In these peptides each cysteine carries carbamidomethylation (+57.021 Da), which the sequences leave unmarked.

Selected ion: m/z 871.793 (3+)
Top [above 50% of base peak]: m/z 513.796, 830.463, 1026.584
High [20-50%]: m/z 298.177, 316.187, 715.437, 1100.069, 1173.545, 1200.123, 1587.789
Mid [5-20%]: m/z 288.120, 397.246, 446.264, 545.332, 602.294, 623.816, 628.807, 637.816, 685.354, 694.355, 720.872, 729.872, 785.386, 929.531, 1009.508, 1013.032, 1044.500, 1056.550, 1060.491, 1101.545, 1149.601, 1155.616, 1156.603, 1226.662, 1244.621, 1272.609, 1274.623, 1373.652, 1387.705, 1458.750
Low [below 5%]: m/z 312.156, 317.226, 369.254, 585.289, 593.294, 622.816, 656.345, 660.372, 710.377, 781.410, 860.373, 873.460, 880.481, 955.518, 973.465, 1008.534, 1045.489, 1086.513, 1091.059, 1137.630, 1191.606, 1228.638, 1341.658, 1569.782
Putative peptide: TLTVSSDEVRDALAEPVN(+0.98)GIVEAVK (firm)
Formula: C112H189N29O42
Monoisotopic mass: 2612.3545 Da
Explained intensity: 79%
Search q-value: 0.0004
Neutral mass: 2612.357 Da
Order taken from the database: T1-L2, E8-D11, G19-I20, E22-K25
Explained peaks:
| m/z | ion |
|---|---|
| 446.26 | y4+ |
| 545.33 | y5+ |
| 715.44 | y7+ |
| 830.46 | y8+ |
| 929.53 | y9+ |
| 1026.58 | y10+ |
| 513.80 | y10++ |
| 1155.62 | y11+ |
| 1226.66 | y12+ |
| 955.52 | y18++ |
| 1013.03 | y19++ |
| 1056.55 | y20++ |
| 1100.07 | y21++ |
| 1149.60 | y22++ |
| 1200.12 | y23++ |
| 316.19 | b3+ |
| 602.29 | b11++ |
| 1274.62 | b12+ |
| 637.82 | b12++ |
| 1387.71 | b13+ |
| 694.36 | b13++ |
| 1458.75 | b14+ |
| 729.87 | b14++ |
| 1587.79 | b15+ |
| 1137.63 | y11-H2O+ |
| 1091.06 | y21-H2O++ |
| 1191.61 | y23-NH3++ |
| 298.18 | b3-H2O+ |
| 397.25 | b4-H2O+ |
| 593.29 | b11-H2O++ |
| 628.81 | b12-H2O++ |
| 685.35 | b13-H2O++ |
| 720.87 | b14-H2O++ |
| 1569.78 | b15-H2O+ |
| 785.39 | b15-H2O++ |
| 312.16 | int(PVN(+0.98)) |

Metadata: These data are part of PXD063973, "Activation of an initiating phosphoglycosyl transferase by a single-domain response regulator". Species of origin: Myxococcus xanthus DK 1622. Experimental condition: strain: DK1622 background; material: cells. Protease: trypsin. Which instrument and fragmentation? Orbitrap Exploris 480 and HCD.